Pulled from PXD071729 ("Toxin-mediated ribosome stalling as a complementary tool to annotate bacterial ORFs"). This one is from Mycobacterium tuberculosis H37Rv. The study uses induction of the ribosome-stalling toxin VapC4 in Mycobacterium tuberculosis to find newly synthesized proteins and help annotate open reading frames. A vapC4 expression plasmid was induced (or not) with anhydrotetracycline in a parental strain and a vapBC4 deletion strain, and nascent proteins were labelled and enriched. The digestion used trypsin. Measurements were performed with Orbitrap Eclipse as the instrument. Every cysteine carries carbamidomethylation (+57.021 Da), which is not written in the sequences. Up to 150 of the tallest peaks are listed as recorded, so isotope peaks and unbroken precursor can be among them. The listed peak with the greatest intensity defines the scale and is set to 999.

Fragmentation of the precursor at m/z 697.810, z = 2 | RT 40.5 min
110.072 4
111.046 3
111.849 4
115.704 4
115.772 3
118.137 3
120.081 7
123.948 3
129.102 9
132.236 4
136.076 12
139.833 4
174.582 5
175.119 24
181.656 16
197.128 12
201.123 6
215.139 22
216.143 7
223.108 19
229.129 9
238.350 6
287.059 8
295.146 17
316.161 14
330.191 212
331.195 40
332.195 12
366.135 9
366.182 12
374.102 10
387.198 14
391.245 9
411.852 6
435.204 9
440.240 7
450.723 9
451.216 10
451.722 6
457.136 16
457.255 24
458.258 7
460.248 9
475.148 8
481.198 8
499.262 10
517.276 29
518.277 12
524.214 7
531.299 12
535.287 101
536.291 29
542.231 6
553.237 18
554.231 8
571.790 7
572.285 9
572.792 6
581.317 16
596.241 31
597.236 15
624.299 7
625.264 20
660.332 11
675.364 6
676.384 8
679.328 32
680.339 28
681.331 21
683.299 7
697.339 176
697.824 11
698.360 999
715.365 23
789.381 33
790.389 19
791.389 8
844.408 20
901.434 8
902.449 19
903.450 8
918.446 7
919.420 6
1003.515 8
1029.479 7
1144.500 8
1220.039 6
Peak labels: 460.248 is y4 | 531.299 is y5 | 660.332 is y6 | 789.381 is y7 | 902.449 is y8 | 1003.515 is y9 | 129.102 is y1-H2O | 201.123 is y2-NH3 | 374.102 is b3-H2O | 475.148 is b4-H2O | 790.389 is y7 isotope | 791.389 is y7 2nd isotope | 903.450 is y8 isotope
What it could be:
- EDM(+15.99)TLEEAQNAK - strong, 85%
Modified residues: oxidation on M3 | Calculated monoisotopic mass: 1393.6031 Da | Cleavages seen: 6 of 11 | Stretches of unproven order: E1-M3, Q9-K12